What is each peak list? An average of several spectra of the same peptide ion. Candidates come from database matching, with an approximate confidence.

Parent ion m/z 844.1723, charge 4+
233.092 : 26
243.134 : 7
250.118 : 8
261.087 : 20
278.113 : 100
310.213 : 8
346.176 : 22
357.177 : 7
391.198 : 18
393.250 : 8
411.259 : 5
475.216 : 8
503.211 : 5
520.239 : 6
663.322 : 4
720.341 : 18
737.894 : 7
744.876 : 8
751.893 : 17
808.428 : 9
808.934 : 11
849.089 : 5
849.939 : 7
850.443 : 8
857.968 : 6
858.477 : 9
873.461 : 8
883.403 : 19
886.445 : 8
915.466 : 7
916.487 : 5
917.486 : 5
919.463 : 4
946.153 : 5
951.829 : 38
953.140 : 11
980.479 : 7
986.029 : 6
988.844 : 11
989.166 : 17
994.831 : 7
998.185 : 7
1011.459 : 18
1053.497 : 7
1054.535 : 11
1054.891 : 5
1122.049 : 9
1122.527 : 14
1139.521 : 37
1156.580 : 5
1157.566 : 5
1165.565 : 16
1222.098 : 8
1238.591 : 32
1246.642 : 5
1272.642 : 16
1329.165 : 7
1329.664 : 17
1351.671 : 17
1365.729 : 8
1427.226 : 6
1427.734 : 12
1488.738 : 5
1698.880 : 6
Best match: YN[Deamidated]IEPVITLSHFEMPLHLVQQYGSWTNR [secure]
Modifications: deamidation on N2
Formula: C155H229N39O44S
Theoretical neutral mass: 3372.6601 Da
Explained intensity: 49%
Protein match: 6-phospho-beta-glucosidase BglA (bglA, Q46829)
Residues: 124-151
Order not shown by the fragments: Y1-I3, F12-E13, P15-L16, S24-R28
Peak identities:
243.134 internal IE
261.087 b2-18
310.213 internal PVI
411.259 internal PVIT
503.211 b4-18
663.322 y5
720.341 y6
744.876 y12(2+)
849.939 y14(2+)
850.443 y14(2+) isotope
883.403 y7
886.445 y22(3+)
915.466 y15(2+)
919.463 y23(3+)
951.829 y24(3+)
994.831 y25(3+)
1011.459 y8
1053.497 y17(2+)
1122.049 y18(2+)
1139.521 y9
1165.565 y19(2+)
1222.098 y20(2+)
1238.591 y10
1272.642 y21(2+)
1329.165 y22(2+)
1329.664 y22(2+) isotope
1351.671 y11
1427.226 y24(2+)
1427.734 y24(2+) isotope
1488.738 y12
1698.880 y14

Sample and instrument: This one is from Escherichia coli. Fragmentation type: HCD.